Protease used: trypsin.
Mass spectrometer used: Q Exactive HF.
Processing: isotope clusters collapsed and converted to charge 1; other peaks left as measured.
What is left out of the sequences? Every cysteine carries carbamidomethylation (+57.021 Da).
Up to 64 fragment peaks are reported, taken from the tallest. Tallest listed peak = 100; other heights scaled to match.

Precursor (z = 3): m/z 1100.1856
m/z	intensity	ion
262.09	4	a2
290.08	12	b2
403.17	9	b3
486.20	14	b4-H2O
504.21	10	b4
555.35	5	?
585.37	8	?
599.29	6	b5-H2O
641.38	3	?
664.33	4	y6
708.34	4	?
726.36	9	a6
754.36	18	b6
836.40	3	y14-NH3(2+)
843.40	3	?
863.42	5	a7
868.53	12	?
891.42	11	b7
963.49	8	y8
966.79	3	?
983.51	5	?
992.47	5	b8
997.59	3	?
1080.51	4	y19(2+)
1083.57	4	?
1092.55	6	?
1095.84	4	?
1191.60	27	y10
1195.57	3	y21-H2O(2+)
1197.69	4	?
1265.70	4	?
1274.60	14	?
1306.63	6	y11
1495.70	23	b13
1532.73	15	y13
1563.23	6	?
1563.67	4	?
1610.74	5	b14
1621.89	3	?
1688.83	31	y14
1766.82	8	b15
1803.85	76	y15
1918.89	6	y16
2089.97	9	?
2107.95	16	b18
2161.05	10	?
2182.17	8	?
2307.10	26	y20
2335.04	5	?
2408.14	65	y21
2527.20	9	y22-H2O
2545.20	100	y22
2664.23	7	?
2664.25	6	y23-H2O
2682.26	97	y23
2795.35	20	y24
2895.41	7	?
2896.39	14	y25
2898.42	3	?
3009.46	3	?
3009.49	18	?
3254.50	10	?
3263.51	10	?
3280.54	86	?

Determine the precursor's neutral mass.
M = (m/z − 1.00728) × 3 = 3297.535 Da.

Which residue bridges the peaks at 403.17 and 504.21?
The two peaks differ by 101.04; this matches threonine (T), residue mass 101.05.

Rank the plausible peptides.
CELTLHHTFAAVDDRPEDVEWITTATDR
Confidence: 99%

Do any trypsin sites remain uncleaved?
Count: 0.

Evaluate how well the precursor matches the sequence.
The calculated m/z is 1100.1860, so the error is -0.3 ppm.

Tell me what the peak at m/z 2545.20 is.
The peak at m/z 2545.20 is y22: the last 22 residues (HTFAAVDDRPEDVEWITTATDR), charge 1+.

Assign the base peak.
m/z 2545.20 corresponds to y22, i.e. the last 22 residues (HTFAAVDDRPEDVEWITTATDR), charge 1+.